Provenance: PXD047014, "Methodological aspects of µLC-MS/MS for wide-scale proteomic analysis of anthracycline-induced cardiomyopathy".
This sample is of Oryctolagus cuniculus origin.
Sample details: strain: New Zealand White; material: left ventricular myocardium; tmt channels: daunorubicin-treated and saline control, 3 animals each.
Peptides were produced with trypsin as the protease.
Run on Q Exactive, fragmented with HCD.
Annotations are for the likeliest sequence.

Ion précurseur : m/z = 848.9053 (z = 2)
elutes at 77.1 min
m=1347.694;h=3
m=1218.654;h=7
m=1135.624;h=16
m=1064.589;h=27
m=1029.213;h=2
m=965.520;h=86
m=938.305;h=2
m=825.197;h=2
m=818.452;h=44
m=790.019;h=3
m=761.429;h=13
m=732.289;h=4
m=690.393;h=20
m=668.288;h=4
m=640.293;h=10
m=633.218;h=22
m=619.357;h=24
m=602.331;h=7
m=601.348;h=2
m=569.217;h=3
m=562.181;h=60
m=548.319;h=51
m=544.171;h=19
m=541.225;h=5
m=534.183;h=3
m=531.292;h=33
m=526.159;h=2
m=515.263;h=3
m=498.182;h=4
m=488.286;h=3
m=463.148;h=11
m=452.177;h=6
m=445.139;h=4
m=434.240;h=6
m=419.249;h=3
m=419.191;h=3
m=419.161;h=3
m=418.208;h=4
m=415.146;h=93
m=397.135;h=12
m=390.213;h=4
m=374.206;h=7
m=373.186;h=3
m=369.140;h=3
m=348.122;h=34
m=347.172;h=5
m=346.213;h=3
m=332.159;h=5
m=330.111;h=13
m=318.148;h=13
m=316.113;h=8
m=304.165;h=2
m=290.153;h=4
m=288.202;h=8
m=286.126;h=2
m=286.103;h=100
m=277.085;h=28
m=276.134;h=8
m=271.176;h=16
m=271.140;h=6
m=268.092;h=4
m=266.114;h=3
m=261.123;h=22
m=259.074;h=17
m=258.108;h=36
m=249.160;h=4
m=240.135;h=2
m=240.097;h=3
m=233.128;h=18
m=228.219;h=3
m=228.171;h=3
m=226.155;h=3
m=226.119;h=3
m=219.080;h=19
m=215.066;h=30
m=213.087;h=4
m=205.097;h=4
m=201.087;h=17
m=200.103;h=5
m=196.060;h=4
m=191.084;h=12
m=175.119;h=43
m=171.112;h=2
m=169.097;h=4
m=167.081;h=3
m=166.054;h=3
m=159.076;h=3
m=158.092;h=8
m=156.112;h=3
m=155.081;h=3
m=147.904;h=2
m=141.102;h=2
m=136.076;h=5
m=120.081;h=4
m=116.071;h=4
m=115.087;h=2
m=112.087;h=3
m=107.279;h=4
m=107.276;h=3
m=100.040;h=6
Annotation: 175.119: y1 +R; 288.202: y2 +L; 548.319: y4 +PY; 619.357: y5 +A; 690.393: y6 +A; 761.429: y7 +A; 818.452: y8 +G; 965.520: y9 +F; 1064.589: y10 +V; 1135.624: y11 +A; 100.040: b1 +[Acetyl]-G; 215.066: b2 +D; 286.103: b3 +A; 415.146: b4 +E; 562.181: b5 +M[Oxidation]; 633.218: b6 +A; 732.289: b7 +V; 158.092: y1-NH3; 271.176: y2-NH3; 434.240: y3-NH3; 531.292: y4-NH3; 602.331: y5-NH3; 1218.654: y12-CH4SO; 268.092: b3-H2O; 397.135: b4-H2O; 498.182: b5-CH4SO; 544.171: b5-H2O; 569.217: b6-CH4SO; 668.288: b7-CH4SO; 258.108: a3; 534.183: a5; 141.102: int(AP-CO); 169.097: int(AP); 171.112: int(AV); 191.084: int(M[Oxidation]A-CO); 200.103: int(GAA); 201.087: int(AE); 205.097: int(FG); 219.080: int(M[Oxidation]A); 233.128: int(PY-CO); 240.135: int(AAP); 259.074: int(EM[Oxidation]-H2O); 261.123: int(PY); 271.140: int(GAAA); 276.134: int(FGA); 277.085: int(EM[Oxidation]); 304.165: int(VFG); 316.113: int(DAE); 318.148: int(M[Oxidation]AV); 330.111: int(AEM[Oxidation]-H2O); 332.159: int(APY); 347.172: int(FGAA); 348.122: int(AEM[Oxidation]); 374.206: int(PYL); 419.161: int(AEM[Oxidation]A); 463.148: int(DAEM[Oxidation]); 112.087: immonium R-NH3; 120.081: immonium F; 136.076: immonium Y
What it could be: {"[Acetyl]-GDAEM[Oxidation]AVFGAAAPYLR": 0.99}
Elemental formula: C75H113N19O24S
Calculated monoisotopic mass: 1695.7927 Da
Share of listed intensity explained: 89%
Bond coverage: 14 of 15
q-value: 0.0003
Order not fixed by the main ion series: P13-Y14